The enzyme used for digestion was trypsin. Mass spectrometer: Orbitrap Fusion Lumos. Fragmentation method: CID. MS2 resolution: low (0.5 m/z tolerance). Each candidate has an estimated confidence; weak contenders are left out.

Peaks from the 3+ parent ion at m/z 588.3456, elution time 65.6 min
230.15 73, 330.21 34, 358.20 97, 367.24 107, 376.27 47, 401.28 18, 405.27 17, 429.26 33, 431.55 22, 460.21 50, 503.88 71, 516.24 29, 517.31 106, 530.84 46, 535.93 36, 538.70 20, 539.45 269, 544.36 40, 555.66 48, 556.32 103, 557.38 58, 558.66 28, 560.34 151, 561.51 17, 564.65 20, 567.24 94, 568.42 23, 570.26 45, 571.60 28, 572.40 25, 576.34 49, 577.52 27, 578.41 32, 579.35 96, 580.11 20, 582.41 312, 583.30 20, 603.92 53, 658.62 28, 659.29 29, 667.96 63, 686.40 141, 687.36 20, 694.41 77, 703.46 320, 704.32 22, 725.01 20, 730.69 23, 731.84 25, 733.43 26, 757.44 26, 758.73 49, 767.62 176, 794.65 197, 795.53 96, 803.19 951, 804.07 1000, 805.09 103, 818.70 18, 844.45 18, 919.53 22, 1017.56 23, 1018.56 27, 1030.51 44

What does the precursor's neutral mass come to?
First m/z − 1.00728, then × 3: 1762.015 Da.

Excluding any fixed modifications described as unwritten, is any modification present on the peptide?
Yes: a TMT 6/10/11-plex tag on the N-terminus, a TMT 6/10/11-plex tag on K9 and a TMT 6/10/11-plex tag on K10.

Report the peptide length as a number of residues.
The peptide has 10 residues.

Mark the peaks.
376.27: y1 | 733.43: y2 | 367.24: y2^2 | 919.53: y4 | 503.88: y5^2 | 603.92: y7^2 | 667.96: y8^2 | 703.46: y9^2 | 358.20: b1 | 429.26: b2 | 686.40: b4 | 757.44: b5 | 844.45: b6 | 1030.51: b8 | 539.45: y6^2 or b3-H2O | 582.41: p-H2O^3 | 687.36: b4 M+1

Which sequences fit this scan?
[TMT6plex]-QAQEASGEK[TMT6plex]K[TMT6plex] (confidence 99%)